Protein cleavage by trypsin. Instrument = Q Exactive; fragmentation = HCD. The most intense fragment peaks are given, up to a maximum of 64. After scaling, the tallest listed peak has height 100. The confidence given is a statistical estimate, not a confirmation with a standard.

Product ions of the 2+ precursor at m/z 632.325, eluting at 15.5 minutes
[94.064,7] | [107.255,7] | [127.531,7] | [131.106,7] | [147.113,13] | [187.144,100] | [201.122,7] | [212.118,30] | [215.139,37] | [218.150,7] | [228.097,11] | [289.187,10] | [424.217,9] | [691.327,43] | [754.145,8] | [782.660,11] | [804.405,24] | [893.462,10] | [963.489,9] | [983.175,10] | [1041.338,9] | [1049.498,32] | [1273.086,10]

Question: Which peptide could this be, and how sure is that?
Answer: TLSSALGSEEAAK (prob. 99%)

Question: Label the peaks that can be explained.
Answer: y1 = 147.113, a2 = 187.144, y2-NH3 = 201.122, b2 = 215.139, y2 = 218.150, y3 = 289.187, y7 = 691.327, y8 = 804.405, y11 = 1049.498

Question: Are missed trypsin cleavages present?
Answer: Missed sites: 0.

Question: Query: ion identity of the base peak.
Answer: m/z 187.144 corresponds to a2, i.e. the first 2 residues (TL), charge 1+, minus CO.

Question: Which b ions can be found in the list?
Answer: b2.